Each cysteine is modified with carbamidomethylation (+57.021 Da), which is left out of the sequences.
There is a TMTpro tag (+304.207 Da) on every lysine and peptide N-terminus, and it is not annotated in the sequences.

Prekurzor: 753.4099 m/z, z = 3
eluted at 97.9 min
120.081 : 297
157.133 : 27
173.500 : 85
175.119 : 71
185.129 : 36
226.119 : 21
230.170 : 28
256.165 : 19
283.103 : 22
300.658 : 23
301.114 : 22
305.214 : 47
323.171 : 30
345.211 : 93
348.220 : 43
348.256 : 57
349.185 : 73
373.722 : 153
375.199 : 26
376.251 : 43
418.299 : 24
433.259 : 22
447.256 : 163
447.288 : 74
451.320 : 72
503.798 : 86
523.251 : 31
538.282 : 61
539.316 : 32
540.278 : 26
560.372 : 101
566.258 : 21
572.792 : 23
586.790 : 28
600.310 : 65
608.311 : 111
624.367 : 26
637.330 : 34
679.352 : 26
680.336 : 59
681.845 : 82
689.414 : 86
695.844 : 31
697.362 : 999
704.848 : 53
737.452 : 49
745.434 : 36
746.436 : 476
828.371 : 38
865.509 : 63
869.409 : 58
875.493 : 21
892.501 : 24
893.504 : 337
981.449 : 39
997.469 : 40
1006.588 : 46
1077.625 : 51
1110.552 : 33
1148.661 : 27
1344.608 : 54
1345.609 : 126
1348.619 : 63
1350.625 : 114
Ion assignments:
  120.08 immonium F
  157.13 internal AL-CO
  175.12 y1
  185.13 internal AL
  226.12 internal PQ
  256.17 internal LAA
  300.66 y5^2
  301.11 internal QGD
  305.21 whole tag
  323.17 internal PPQ
  348.26 a1
  349.19 y6^2
  375.20 y3
  376.25 b1
  447.29 b2
  523.25 internal PPQAE
  560.37 b3
  600.31 y5
  679.35 y6-H2O
  680.34 y6-NH3
  689.41 b4
  697.36 y6
  746.44 b5
  865.51 a6
  869.41 y8
  875.49 b6-H2O
  893.50 b6
  997.47 y9
  1006.59 b7
  1077.63 b8
  1110.55 y10
  1148.66 b9
Best match: AALEGFLAALQGDPPQAER 0.99
Monoisotopic mass: 2257.2027 Da
Precursor mass error: +2.3 ppm
Intensity explained: 64%
Bonds covered: 15 of 18
Neutral mass: 2257.208 Da

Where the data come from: The sample was sourced from Rattus norvegicus. Sample details: material: whole brain. Digested with trypsin. Instrument: Orbitrap Fusion (fragmentation by HCD).